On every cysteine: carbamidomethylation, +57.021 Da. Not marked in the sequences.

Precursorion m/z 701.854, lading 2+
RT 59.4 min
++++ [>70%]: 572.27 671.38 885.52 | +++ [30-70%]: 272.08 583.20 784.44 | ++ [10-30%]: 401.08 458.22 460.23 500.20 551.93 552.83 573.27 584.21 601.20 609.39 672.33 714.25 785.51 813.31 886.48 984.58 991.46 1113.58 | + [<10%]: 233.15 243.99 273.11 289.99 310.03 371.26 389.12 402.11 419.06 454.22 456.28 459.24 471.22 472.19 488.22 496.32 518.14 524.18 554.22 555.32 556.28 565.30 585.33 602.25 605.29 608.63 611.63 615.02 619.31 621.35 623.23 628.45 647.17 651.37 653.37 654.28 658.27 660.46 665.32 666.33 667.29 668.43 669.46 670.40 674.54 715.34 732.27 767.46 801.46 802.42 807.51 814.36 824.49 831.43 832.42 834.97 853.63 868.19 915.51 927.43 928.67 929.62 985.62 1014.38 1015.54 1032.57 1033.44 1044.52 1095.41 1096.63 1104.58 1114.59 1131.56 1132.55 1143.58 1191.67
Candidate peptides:
- ECEVTIVNSVPR | confident, 99%
Mods: only the fixed ones | Chemical formula: C58H99N17O21S | Monoisotopic mass: 1401.6922 Da | Matched intensity: 64% | Bonds covered: 9 of 11
Explained peaks: 272.08 (y2) | 371.26 (y3) | 458.22 (y4) | 572.27 (y5) | 671.38 (y6) | 784.44 (y7) | 885.52 (y8) | 984.58 (y9) | 1113.58 (y10) | 289.99 (b2) | 419.06 (b3) | 518.14 (b4) | 619.31 (b5) | 732.27 (b6) | 831.43 (b7) | 1032.57 (b9) | 1131.56 (b10) | 554.22 (y5-H2O) | 555.32 (y5-NH3) | 653.37 (y6-H2O) | 654.28 (y6-NH3) | 401.08 (b3-H2O) | 500.20 (b4-H2O) | 601.20 (b5-H2O) | 714.25 (b6-H2O) | 813.31 (b7-H2O) | 927.43 (b8-H2O) | 1014.38 (b9-H2O) | 402.11 (b3-H2O 13C) | 556.28 (y5-NH3 13C) | 573.27 (y5 13C) | 602.25 (b5-H2O 13C) | 672.33 (y6 13C) | 715.34 (b6-H2O 13C) | 785.51 (y7 13C) | 814.36 (b7-H2O 13C) | 832.42 (b7 13C) | 886.48 (y8 13C) | 985.62 (y9 13C) | 1015.54 (b9-H2O 13C) | 1033.44 (b9 13C) | 1114.59 (y10 13C) | 1132.55 (b10 13C)

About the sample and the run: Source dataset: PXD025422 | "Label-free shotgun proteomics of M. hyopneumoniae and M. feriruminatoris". The study's record names Mesomycoplasma hyopneumoniae 232 and Mycoplasma feriruminatoris. Experimental condition: strain: 232; material: cells; medium: Hayflick medium without glucose with 0.5% sodium pyruvate; time: 48 h growth. For digestion, trypsin was used. The mass spectrometer used was LTQ Orbitrap Velos, with CID as the fragmentation method. Fragment masses are of low resolution, good to about 0.5 m/z.